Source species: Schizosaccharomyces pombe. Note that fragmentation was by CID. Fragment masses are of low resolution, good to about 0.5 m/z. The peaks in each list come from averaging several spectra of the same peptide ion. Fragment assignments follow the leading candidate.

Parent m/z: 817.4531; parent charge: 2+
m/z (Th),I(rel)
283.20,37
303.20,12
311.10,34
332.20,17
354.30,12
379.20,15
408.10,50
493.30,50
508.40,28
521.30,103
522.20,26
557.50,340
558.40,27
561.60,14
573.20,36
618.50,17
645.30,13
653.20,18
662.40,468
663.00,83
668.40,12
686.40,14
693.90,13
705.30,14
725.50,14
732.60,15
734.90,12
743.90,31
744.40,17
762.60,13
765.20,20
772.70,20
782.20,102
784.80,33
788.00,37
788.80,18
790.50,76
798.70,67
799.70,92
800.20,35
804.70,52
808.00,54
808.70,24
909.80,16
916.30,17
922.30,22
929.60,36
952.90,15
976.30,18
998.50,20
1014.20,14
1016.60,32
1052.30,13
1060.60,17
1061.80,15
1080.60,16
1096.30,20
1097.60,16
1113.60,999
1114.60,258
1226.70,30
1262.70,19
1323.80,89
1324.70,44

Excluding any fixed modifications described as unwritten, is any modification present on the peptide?
None.

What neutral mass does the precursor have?
Using (m/z − 1.00728) × 2, the mass is 1632.892 Da.

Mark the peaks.
  283.20 a2
  311.10 b2
  408.10 b3
  493.30 a4
  521.30 b4
  522.20 b4 M+1
  557.50 y10(2+)
  662.40 y12(2+)
  743.90 y13(2+)
  790.50 a7
  808.70 prec-H2O(2+)
  929.60 y8
  998.50 y9-H2O
  1016.60 y9
  1113.60 y10
  1114.60 y10 M+1
  1226.70 y11
  1262.70 b11
  1323.80 y12
  1324.70 y12 M+1

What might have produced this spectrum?
FYPIPSLPAYLQPK (confident)

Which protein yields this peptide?
Chitobiosyldiphosphodolichol beta-mannosyltransferase (alg1, O13933), residues 78 to 91.

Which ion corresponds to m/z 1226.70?
mz=1226.70; ion=y11; description=the last 11 residues (IPSLPAYLQPK), charge 1+